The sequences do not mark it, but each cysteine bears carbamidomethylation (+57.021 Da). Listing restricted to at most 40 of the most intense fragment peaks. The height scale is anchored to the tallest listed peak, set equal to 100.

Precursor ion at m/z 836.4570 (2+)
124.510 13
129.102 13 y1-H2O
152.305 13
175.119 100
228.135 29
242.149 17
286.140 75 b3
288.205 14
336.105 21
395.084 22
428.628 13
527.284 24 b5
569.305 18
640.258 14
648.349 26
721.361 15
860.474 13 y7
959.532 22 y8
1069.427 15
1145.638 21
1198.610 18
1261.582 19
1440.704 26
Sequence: LGDIQSVVVYADKHK (prob. 0.90)
Modifications: none | Theoretical neutral mass: 1670.8992 Da | Mass error: +0.2 ppm | Matched intensity: 26% | From protein: Putative inosine-5'-monophosphate dehydrogenase (NVIE_023640, A0A060HJ75) | Protein positions: 266-280 | Species: Nitrososphaera viennensis | Measured neutral mass: 1670.899 Da | Order not fixed by the main ion series: L1-D3, I4-Q5, S6-V7, V9-K15

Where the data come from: Sample species: Nitrososphaera viennensis EN76. Sample conditions: strain: EN76; material: cells; treatment: copper limitation (TETA chelator); time: 13 days; extract: TRIzol protein extract. The peptides result from digestion with trypsin. Spectra from Q Exactive Plus. Where isotope peaks gave a fragment's charge, it was converted to its singly charged m/z.